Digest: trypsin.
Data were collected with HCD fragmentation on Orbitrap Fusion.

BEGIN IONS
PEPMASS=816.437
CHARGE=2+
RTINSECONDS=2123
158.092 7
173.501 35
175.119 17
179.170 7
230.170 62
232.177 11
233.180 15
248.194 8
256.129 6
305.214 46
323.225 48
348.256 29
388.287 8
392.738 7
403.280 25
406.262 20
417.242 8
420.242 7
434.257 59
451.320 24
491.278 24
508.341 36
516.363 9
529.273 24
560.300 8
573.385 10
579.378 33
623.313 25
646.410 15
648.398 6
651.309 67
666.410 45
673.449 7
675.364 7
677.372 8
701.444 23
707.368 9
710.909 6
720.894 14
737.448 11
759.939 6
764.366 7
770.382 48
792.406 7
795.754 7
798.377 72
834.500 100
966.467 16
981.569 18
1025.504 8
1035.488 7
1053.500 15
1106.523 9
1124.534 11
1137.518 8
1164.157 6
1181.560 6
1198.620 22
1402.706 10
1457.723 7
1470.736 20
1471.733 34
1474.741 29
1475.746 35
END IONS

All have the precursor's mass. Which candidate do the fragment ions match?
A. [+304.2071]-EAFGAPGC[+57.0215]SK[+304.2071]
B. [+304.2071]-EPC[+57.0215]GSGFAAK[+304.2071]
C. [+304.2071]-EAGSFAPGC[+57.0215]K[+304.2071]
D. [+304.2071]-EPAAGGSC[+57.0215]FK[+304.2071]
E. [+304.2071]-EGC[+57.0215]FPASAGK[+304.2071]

Option E, [+304.2071]-EGC[+57.0215]FPASAGK[+304.2071].

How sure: 99%
Fragment ions:
- 834.500: y6
- 798.377: b4
- 651.309: b3
- 434.257: b1
- 770.382: a4
- 305.214: whole tag
- 666.410: y4
- 508.341: y2
- 579.378: y3
- 623.313: a3
- 491.278: b2
- 451.320: y1
- 1198.620: y9
- 406.262: a1
- 981.569: y7
- 966.467: b6
- 1053.500: b7
- 1124.534: b8
- 737.448: y5
- 1106.523: b8-H2O
- 1025.504: a7
- 1035.488: b7-H2O
- 256.129: internal PAS
- 648.398: y4-H2O
- 1181.560: b9